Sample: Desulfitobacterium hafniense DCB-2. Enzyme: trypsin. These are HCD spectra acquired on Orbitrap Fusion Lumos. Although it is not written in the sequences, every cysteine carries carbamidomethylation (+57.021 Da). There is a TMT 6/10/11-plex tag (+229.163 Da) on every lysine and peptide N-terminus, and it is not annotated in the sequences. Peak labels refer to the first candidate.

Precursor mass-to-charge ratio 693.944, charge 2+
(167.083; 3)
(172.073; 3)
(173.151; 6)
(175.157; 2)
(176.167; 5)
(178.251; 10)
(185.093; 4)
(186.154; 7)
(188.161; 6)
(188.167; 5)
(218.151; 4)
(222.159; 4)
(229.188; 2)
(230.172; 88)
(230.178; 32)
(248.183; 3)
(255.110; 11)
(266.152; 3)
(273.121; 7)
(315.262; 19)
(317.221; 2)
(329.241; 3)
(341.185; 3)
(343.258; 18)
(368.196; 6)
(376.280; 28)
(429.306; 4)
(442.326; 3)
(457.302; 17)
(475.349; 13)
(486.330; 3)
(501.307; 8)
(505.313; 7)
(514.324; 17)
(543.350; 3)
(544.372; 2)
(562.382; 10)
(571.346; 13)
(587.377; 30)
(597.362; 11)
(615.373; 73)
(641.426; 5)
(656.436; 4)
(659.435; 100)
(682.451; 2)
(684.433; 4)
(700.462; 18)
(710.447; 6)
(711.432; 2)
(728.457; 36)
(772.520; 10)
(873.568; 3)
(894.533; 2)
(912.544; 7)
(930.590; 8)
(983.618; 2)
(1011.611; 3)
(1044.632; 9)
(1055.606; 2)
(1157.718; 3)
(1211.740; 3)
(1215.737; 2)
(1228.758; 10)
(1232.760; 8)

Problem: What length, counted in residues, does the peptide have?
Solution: 9 amino acid residues.

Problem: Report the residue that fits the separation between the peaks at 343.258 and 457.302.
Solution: The gap comes to 114.044. The residue that fits is asparagine (N), residue mass 114.043.

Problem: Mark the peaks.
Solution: 376.280 y1 +K; 475.349 y2 +V; 562.382 y3 +S; 659.435 y4 +P; 772.520 y5 +I; 873.568 y6 +T; 930.590 y7 +G; 1044.632 y8 +N; 343.258 b1 +I; 457.302 b2 +N; 514.324 b3 +G; 615.373 b4 +T; 728.457 b5 +I; 912.544 b7 +PS; 1011.611 b8 +V; 544.372 y3-H2O; 641.426 y4-H2O; 597.362 b4-H2O; 710.447 b5-H2O; 711.432 b5-NH3; 894.533 b7-H2O; 315.262 a1; 429.306 a2; 486.330 a3; 587.377 a4; 700.462 a5; 983.618 a8; 167.083 internal PS-H2O; 172.073 internal NG; 185.093 internal PS; 255.110 internal NGT-H2O; 273.121 internal NGT; 230.172 tag ion

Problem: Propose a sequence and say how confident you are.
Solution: INGTIPSVK [99%]